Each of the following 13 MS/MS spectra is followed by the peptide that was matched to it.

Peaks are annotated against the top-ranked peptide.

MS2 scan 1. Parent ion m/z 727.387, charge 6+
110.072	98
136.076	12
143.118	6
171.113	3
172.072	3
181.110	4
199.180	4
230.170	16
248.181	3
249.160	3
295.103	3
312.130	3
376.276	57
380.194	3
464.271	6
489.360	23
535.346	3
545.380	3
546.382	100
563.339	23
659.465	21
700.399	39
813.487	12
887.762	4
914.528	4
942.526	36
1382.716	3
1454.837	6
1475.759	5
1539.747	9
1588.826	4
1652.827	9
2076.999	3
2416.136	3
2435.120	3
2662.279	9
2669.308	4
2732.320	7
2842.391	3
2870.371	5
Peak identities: y3 at 546.382, immonium H at 110.072, y1 at 376.276, b4 at 700.399, b6 at 942.526, y2 at 489.360, b3 at 563.339, y4 at 659.465, whole tag at 230.170, b5 at 813.487, immonium Y at 136.076, b11 at 1539.747, b12 at 1652.827, b22 at 2732.320, b2 at 464.271, int. LG-CO at 143.118, b11-CH4SO at 1475.759, b12-CH4SO at 1588.826, b21+++ at 887.762, a6 at 914.528, int. LG at 171.113, b19-H2O at 2416.136, a3 at 535.346, int. HLE at 380.194, int. NG at 172.072
Call: (+229.16)-SFVHLEPM(+15.99)SHELPC(+57.02)GHTQTVQAHYILNGGTLLGLK(+229.16)
Est. probability: 90%

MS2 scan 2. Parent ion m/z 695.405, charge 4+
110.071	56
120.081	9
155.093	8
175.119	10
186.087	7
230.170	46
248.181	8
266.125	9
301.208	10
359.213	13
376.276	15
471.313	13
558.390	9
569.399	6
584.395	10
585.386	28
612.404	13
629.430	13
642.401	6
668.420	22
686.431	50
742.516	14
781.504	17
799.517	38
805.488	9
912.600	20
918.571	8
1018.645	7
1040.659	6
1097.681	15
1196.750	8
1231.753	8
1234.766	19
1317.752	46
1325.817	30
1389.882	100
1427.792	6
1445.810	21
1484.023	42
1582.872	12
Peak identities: immonium H at 110.071, b4 at 686.431, whole tag at 230.170, y10 at 1317.752, b5 at 799.517, b3 at 585.386, b4-H2O at 668.420, y11 at 1445.810, b6 at 912.600, b5-H2O at 781.504, b8 at 1097.681, y4 at 742.516, b1 at 359.213, y3 at 629.430, y3-NH3 at 612.404, y12 at 1582.872, y1 at 175.119, int. HQ at 266.125, immonium F at 120.081, b9 at 1196.750, int. QG at 186.087, b7 at 1040.659, y11-H2O at 1427.792
Call: (+229.16)-EILTLLQGVHQGAGFQDIPK(+229.16)R
Est. probability: 99%

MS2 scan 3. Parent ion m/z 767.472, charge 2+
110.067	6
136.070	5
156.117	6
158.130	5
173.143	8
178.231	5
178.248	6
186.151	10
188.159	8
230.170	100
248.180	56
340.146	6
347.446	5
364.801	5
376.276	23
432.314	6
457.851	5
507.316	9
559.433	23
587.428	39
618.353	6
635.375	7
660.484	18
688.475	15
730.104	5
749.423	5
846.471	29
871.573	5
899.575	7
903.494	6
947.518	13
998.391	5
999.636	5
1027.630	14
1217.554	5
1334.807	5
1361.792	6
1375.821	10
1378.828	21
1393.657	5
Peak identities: whole tag at 230.170, b1 at 587.428, y5 at 846.471, a1 at 559.433, y1 at 376.276, a2 at 660.484, b2 at 688.475, b5 at 1027.630, y6 at 947.518, y2 at 507.316, b4 at 899.575, y3 at 635.375, y3-NH3 at 618.353, y4 at 749.423, a5 at 999.636, a4 at 871.573
Call: (+229.16)-K(+229.16)TPNQMK(+229.16)
Est. probability: 99%

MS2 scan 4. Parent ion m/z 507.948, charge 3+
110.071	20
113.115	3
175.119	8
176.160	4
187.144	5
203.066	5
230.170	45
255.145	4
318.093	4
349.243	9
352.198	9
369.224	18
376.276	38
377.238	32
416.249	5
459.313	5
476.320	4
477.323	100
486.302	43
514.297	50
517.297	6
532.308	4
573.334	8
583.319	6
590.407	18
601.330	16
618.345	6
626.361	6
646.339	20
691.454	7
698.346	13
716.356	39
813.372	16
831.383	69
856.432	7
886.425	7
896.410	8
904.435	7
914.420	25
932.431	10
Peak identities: y2 at 477.323, b5 at 831.383, b2 at 514.297, whole tag at 230.170, a2 at 486.302, b4 at 716.356, y1 at 376.276, b1 at 377.238, b6-H2O at 914.420, immonium H at 110.071, y3 at 590.407, b3 at 601.330, b5-H2O at 813.372, b4-H2O at 698.346, b6 at 932.431, a1 at 349.243, a3 at 573.334, y4 at 691.454, a6 at 904.435, b3-H2O at 583.319, int. SD at 203.066, y2-H2O at 459.313, int. SDD at 318.093
Call: (+229.16)-FHSDDTITK(+229.16)
Est. probability: 99%

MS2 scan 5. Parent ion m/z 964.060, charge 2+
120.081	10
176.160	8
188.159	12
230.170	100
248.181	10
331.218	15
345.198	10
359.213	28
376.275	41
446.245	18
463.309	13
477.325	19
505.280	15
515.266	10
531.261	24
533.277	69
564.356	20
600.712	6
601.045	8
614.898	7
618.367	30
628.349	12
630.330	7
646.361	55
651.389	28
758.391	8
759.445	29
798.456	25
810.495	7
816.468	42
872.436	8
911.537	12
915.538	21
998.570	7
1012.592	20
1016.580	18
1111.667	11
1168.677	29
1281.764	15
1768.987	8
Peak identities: whole tag at 230.170, b3 at 533.277, b4 at 646.361, b6 at 816.468, y1 at 376.275, a4 at 618.367, b5 at 759.445, y9 at 1168.677, y4 at 651.389, b1 at 359.213, y5 at 798.456, b7 at 915.538, y7 at 1012.592, y3 at 564.356, y2 at 477.325, b8 at 1016.580, b2 at 446.245, a1 at 331.218, y10 at 1281.764, a3 at 505.280, y6 at 911.537, b4-H2O at 628.349, y8 at 1111.667, b3-H2O at 515.266, immonium F at 120.081, b8-H2O at 998.570
Call: (+229.16)-ESSIIGVTLFSSTK(+229.16)
Est. probability: 99%

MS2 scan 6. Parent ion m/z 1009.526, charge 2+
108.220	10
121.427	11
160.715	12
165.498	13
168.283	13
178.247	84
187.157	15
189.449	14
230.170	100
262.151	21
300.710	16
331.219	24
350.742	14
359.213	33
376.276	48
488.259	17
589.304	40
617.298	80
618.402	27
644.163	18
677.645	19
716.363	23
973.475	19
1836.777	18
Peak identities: whole tag at 230.170, b3 at 617.298, y1 at 376.276, a3 at 589.304, b1 at 359.213, y3 at 618.402, a1 at 331.219, b4 at 716.363, b2 at 488.259
Call: (+229.16)-EEEVQQGQQDLEK(+229.16)
Est. probability: 99%

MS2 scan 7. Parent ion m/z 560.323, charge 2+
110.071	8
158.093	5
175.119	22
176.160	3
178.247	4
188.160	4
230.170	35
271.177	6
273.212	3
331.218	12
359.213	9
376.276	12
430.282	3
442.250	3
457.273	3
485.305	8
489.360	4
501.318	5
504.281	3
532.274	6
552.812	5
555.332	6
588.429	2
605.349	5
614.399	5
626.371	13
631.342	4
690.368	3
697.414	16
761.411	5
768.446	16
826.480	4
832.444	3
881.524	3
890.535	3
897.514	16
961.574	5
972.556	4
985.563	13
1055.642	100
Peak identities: whole tag at 230.170, y1 at 175.119, b5-CH4SO at 697.414, b6-CH4SO at 768.446, b4-CH4SO at 626.371, a1 at 331.218, b1 at 359.213, b3-CH4SO at 555.332, y2-NH3 at 271.177, y5 at 501.318, y6 at 614.399, b5 at 761.411, y1-NH3 at 158.093, y4 at 430.282, b6 at 832.444, b2-CH4SO at 442.250, b4 at 690.368
Call: (+229.16)-EM(+15.99)LAAALR
Est. probability: 99%

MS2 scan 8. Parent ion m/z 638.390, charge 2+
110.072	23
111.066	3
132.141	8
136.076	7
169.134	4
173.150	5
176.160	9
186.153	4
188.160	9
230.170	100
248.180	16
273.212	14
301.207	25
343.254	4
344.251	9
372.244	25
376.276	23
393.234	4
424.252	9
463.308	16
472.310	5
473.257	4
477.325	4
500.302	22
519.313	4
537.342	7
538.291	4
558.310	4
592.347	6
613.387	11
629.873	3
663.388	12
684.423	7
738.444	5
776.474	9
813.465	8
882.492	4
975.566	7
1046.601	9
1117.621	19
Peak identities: whole tag at 230.170, b2 at 372.244, b1 at 301.207, y1 at 376.276, b3 at 500.302, y2 at 463.308, a1 at 273.212, y4 at 663.388, b4 at 613.387, y5 at 776.474, a2 at 344.251, b6 at 813.465, b5 at 684.423, y7 at 975.566, y3 at 592.347, a3 at 472.310, b7-H2O at 882.492, parent-NH3++ at 629.873
Call: (+229.16)-AAQLAESK(+229.16)
Est. probability: 99%

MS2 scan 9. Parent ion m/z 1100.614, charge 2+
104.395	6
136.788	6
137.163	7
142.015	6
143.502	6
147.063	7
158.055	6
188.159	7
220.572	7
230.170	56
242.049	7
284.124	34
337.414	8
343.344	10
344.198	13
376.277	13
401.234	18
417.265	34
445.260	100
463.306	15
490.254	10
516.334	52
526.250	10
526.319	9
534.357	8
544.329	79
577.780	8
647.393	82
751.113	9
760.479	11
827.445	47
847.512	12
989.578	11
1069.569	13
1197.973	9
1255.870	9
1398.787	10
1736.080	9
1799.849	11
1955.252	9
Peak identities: b3 at 445.260, y4 at 647.393, b4 at 544.329, whole tag at 230.170, a4 at 516.334, b7 at 827.445, a3 at 417.265, int. PAD at 284.124, y2 at 463.306, y1 at 376.277, b9 at 1069.569, y6 at 847.512, y5 at 760.479, y8 at 989.578, int. PADLE at 526.250, b4-H2O at 526.319
Call: (+229.16)-GGTVPADLEAAAASLPSSK(+229.16)
Est. probability: 99%

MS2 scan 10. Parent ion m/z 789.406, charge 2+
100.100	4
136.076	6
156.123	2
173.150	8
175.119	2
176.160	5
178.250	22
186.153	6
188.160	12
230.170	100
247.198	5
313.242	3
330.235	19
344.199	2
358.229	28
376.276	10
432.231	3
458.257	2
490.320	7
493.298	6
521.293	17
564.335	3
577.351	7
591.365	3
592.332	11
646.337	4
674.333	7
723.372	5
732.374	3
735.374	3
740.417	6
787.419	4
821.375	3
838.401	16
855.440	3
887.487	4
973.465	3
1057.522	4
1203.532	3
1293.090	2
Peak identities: whole tag at 230.170, b1 at 358.229, a1 at 330.235, b2 at 521.293, b5 at 838.401, b3 at 592.332, y1 at 376.276, y3 at 577.351, y2 at 490.320, y4 at 740.417, immonium Y at 136.076, a2 at 493.298, b4 at 723.372, y7 at 1057.522, y5 at 855.440, a3 at 564.335, b5-NH3 at 821.375
Call: (+229.16)-QYAMDYSNK(+229.16)
Est. probability: 99%

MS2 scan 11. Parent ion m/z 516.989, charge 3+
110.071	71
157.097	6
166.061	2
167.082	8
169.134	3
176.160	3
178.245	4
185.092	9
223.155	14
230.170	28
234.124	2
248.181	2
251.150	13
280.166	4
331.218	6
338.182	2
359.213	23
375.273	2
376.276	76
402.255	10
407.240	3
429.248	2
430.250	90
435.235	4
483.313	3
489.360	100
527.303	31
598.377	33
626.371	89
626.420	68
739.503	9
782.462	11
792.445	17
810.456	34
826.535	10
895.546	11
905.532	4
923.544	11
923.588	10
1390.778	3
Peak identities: y2 at 489.360, b2 at 430.250, b4 at 626.371, y1 at 376.276, immonium H at 110.071, y3 at 626.420, b6 at 810.456, a4 at 598.377, b3 at 527.303, whole tag at 230.170, b1 at 359.213, b6-H2O at 792.445, int. LH-CO at 223.155, int. LH at 251.150, a6 at 782.462, b7 at 923.544, a7 at 895.546, y6 at 923.588, y5 at 826.535, a2 at 402.255, int. PS at 185.092, y4 at 739.503, int. PS-H2O at 167.082, a1 at 331.218, int. PS-CO at 157.097, int. PSLH at 435.235, b7-H2O at 905.532, int. SLH at 338.182
Call: (+229.16)-EAPVPSLHLK(+229.16)
Est. probability: 99%

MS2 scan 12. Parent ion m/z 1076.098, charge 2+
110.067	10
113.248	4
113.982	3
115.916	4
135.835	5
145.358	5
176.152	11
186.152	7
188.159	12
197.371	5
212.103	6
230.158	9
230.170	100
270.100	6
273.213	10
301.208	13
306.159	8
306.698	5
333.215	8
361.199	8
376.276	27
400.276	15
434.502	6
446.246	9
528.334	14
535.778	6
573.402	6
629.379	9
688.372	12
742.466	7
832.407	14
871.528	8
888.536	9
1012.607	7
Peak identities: whole tag at 230.170, y1 at 376.276, b2 at 400.276, b3 at 528.334, b1 at 301.208, a1 at 273.213, b4 at 629.379, b5 at 742.466
Call: (+229.16)-AVQTLQM(+15.99)ELQQIM(+15.99)K(+229.16)
Est. probability: 90%

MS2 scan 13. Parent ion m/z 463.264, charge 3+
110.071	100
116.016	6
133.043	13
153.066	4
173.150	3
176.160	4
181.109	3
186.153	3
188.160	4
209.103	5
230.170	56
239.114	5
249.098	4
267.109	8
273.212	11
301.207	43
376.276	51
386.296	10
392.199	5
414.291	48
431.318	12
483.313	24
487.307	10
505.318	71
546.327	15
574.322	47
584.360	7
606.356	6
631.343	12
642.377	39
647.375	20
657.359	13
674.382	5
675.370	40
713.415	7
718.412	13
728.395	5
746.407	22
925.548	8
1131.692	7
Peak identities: immonium H at 110.071, y2 at 505.318, whole tag at 230.170, y1 at 376.276, b2 at 414.291, b3 at 574.322, b1 at 301.207, b4 at 675.370, y3 at 642.377, b5 at 746.407, a4 at 647.375, a3 at 546.327, b4-H2O at 657.359, a5 at 718.412, immonium C(cam) at 133.043, a1 at 273.212, y2-H2O at 487.307, a2 at 386.296, int. HE at 267.109, y4 at 713.415, b5-H2O at 728.395, int. AH at 209.103, int. HE-CO at 239.114, int. HE-H2O at 249.098, int. AH-CO at 181.109
Call: (+229.16)-ALC(+57.02)TAHEK(+229.16)
Est. probability: 99%

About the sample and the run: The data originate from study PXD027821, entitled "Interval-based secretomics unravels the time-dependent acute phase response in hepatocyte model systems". This sample is of Homo sapiens origin. Secretomes dried, processed by SP3, digested with trypsin/LysC, TMT-labelled, pooled, high-pH reversed-phase fractionated into 8 fractions; nanoLC C18 50 cm, DDA on Q Exactive Plus or Orbitrap Fusion Lumos. enzyme=trypsin.